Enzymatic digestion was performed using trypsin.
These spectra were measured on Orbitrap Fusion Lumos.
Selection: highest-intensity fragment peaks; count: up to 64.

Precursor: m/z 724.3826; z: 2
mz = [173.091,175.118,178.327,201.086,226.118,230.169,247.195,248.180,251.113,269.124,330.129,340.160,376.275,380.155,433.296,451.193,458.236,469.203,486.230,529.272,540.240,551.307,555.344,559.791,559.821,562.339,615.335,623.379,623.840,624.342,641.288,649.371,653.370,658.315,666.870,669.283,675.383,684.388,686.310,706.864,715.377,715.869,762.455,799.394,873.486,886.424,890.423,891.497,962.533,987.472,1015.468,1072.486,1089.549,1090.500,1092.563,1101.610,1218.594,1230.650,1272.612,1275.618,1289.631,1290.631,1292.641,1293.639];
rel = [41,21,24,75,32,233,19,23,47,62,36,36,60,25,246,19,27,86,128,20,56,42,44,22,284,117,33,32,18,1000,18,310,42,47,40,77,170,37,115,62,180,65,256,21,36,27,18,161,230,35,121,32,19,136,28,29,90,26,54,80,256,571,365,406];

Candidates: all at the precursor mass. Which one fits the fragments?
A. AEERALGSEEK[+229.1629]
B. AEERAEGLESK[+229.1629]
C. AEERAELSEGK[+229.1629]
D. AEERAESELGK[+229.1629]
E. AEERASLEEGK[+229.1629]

Candidate C.

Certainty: secure, 99%
Ions assigned:
m/z 376.275: y1
m/z 433.296: y2
m/z 562.339: y3
m/z 649.371: y4
m/z 762.455: y5
m/z 891.497: y6
m/z 962.533: y7
m/z 559.821: y8 2+
m/z 624.342: y9 2+
m/z 201.086: b2
m/z 330.129: b3
m/z 486.230: b4
m/z 686.310: b6
m/z 799.394: b7
m/z 886.424: b8
m/z 1015.468: b9
m/z 1072.486: b10
m/z 873.486: y6-H2O
m/z 1101.610: y8-NH3
m/z 551.307: y8-NH3 2+
m/z 1230.650: y9-NH3
m/z 615.335: y9-H2O 2+
m/z 469.203: b4-NH3
m/z 540.240: b5-NH3
m/z 669.283: b6-NH3
m/z 173.091: a2
m/z 458.236: a4
m/z 658.315: a6
m/z 987.472: a9
m/z 715.377: prec-H2O 2+
m/z 715.869: prec-NH3 2+
m/z 230.169: intact tag